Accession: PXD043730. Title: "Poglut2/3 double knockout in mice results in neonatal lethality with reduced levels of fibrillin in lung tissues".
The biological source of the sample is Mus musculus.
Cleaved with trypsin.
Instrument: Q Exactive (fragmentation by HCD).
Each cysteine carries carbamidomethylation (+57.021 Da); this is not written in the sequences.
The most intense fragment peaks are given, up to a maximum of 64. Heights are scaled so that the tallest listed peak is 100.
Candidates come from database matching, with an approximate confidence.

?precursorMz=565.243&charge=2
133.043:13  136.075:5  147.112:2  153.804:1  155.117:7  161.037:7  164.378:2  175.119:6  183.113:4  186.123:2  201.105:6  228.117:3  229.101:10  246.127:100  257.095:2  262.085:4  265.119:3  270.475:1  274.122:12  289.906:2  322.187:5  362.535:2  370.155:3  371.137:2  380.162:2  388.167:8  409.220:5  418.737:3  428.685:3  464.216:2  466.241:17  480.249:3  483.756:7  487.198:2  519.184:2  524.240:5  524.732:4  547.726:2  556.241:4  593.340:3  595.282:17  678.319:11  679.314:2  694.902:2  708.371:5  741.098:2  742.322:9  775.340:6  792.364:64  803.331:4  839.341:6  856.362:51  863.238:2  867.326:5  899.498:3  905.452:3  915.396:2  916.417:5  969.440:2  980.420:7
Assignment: CINM[Oxidation]EGSFR
Assignment confidence: 0.99
Chemical formula: C45H72N14O16S2
Calculated monoisotopic mass: 1128.4692 Da
Matched intensity: 71%
Cleavages seen: 8 of 8
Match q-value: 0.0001
Organism: Mus musculus
Precursor neutral mass: 1128.471 Da
What each peak is: 133.043 -> a1, 175.119 -> y1, 246.127 -> a2, 262.085 -> internal-NM[Oxidation], 274.122 -> b2, 322.187 -> y2, 370.155 -> b3-H2O, 371.137 -> b3-NH3, 388.167 -> b3, 409.220 -> y3, 428.685 -> y7 2+, 466.241 -> y4, 556.241 -> parent-H2O 2+, 595.282 -> y5, 678.319 -> y6-CH4SO, 742.322 -> y6, 792.364 -> y7-CH4SO, 839.341 -> y7-NH3, 856.362 -> y7, 905.452 -> y8-CH4SO, 969.440 -> y8